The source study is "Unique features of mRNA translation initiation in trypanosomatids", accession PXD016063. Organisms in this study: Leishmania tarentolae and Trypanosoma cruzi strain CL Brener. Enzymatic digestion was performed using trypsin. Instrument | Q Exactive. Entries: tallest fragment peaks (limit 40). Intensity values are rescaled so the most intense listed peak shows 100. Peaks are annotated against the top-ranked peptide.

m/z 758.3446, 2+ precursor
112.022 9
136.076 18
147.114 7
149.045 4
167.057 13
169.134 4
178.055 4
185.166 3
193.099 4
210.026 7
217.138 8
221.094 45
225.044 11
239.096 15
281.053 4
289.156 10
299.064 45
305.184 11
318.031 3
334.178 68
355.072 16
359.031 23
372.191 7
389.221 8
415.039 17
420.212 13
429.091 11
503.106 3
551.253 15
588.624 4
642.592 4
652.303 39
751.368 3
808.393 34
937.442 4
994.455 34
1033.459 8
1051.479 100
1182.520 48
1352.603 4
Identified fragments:
y11 1051.479
b3 334.178
y12 1182.520
b2 221.094
y6 652.303
y8 808.393
y10 994.455
immonium Y 136.076
y5 551.253
y4 420.212
y3 305.184
y11-H2O 1033.459
y1 147.114
a2 193.099
y9 937.442
y7 751.368
Peptide call: YGLMGGEGVTMDSAK - high
Modifications: none; Formula: C63H102N16O23S2; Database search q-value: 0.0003; Observed mass: 1514.675 Da